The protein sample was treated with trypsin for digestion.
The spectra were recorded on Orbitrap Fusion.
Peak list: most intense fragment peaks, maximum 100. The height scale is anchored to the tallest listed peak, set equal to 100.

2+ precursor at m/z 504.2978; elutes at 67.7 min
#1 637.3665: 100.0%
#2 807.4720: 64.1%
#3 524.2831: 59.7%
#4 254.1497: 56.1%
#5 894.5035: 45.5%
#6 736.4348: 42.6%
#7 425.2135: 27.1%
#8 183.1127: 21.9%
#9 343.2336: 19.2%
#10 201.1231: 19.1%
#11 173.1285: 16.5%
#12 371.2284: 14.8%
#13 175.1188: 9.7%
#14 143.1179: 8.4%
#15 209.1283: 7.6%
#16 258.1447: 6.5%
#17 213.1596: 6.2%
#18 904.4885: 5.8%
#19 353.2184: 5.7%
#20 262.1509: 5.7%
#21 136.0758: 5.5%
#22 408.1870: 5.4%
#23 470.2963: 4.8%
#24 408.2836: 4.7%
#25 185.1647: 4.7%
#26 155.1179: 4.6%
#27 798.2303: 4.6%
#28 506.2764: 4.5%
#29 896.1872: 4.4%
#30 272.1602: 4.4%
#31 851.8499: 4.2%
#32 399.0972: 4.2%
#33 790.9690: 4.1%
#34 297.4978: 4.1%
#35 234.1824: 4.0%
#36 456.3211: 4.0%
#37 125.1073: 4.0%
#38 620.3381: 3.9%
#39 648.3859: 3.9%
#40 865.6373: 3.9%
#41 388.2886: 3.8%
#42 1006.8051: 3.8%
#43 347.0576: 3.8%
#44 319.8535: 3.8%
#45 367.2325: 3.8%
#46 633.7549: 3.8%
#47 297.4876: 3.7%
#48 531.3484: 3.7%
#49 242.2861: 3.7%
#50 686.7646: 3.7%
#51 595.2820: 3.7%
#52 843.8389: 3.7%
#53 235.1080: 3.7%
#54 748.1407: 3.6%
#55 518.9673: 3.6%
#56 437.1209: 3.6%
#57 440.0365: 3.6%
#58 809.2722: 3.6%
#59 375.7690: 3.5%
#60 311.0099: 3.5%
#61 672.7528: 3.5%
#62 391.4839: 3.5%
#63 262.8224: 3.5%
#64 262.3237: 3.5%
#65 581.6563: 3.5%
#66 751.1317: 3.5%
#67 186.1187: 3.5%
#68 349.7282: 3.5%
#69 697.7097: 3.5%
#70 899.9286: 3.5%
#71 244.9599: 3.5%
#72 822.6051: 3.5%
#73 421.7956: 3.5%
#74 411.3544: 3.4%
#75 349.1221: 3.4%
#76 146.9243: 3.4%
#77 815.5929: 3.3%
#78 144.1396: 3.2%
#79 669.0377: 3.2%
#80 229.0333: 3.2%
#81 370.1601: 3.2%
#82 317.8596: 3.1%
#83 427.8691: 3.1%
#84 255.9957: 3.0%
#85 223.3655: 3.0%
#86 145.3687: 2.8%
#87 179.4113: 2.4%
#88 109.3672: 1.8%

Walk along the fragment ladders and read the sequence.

Precursor m/z = 504.2978, charge = 2+, neutral mass = 1006.581 Da.

y fragments, read from the C-terminus, starting with one water and one proton (19.018):
y1 175.1188: +156.1010 = R
y2 262.1509: +87.0321 = S
y3 425.2135: +163.0626 = Y
y4 524.2831: +99.0696 = V
y5 637.3665: +113.0834 = L/I
y6 736.4348: +99.0683 = V
y7 807.4720: +71.0372 = A
y8 894.5035: +87.0315 = S
The gap from the last y ion to the whole peptide (MH+) is 113.08, which corresponds to L/I

b series, N-terminal end first, starting from the mass of a proton (1.007):
b2 201.1231: +200.1158 = possibly L/I + S, or T + V (order not shown)
b3 272.1602: +71.0371 = A
b4 371.2284: +99.0682 = V

The spectrum matches LSAVLVYSR, whose calculated mass is 1006.581 Da. Caveat: nothing in these steps tells L from I.

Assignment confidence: very high, 99%
Matched peaks:
136.0758  immonium Y
173.1285  a2
175.1188  y1
183.1127  b2-H2O
185.1647  internal VL-CO
201.1231  b2
213.1596  internal VL
254.1497  b3-H2O
258.1447  internal SAV
262.1509  y2
272.1602  b3
343.2336  a4
353.2184  b4-H2O
371.2284  b4
408.1870  y3-NH3
425.2135  y3
506.2764  y4-H2O
524.2831  y4
620.3381  y5-NH3
637.3665  y5
736.4348  y6
807.4720  y7
894.5035  y8